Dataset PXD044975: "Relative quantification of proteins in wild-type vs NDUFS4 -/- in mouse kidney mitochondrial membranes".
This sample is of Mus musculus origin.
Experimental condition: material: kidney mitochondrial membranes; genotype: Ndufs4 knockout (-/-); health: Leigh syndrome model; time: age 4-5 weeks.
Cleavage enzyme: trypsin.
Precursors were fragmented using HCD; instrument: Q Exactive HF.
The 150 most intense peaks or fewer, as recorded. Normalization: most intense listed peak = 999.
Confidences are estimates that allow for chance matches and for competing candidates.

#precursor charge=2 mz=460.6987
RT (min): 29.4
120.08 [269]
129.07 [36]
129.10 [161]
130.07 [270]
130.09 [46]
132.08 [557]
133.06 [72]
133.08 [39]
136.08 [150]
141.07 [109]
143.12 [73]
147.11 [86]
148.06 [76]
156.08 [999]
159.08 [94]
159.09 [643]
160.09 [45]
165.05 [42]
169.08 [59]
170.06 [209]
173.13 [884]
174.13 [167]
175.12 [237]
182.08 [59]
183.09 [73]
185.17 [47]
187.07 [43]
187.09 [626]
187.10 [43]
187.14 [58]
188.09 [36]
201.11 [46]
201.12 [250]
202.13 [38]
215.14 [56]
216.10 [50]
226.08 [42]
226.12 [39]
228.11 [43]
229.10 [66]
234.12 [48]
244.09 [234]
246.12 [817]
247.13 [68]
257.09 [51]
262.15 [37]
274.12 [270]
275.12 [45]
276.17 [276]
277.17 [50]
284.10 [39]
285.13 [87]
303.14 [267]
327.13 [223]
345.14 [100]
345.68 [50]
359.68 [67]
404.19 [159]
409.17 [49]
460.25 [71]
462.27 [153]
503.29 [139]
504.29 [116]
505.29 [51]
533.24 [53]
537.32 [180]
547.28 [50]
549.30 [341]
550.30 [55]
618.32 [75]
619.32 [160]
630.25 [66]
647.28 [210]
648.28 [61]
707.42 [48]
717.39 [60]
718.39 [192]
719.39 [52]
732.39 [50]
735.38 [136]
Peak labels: 156.08 (y1 +H), 303.14 (y2 +F), 404.19 (y3 +T), 533.24 (y4 +E), 647.28 (y5 +N), 274.12 (b2 +SW), 285.13 (y2-H2O), 630.25 (y5-NH3), 246.12 (a2), 327.13 (internal NET-H2O), 345.14 (internal NET), 120.08 (immonium F), 159.09 (immonium W), 160.09 (immonium W M+1), 247.13 (a2 M+1), 275.12 (b2 M+1), 648.28 (y5 M+1)
Proposed sequence: SWNETFH (0.98)
Calculated monoisotopic mass: 919.3824 Da
Backbone bonds with an ion: 5 of 6
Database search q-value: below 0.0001
Species: Mus musculus
Neutral mass: 919.383 Da
Cleavage: one end was not made by the enzyme
Residues the ladder does not order: S1-W2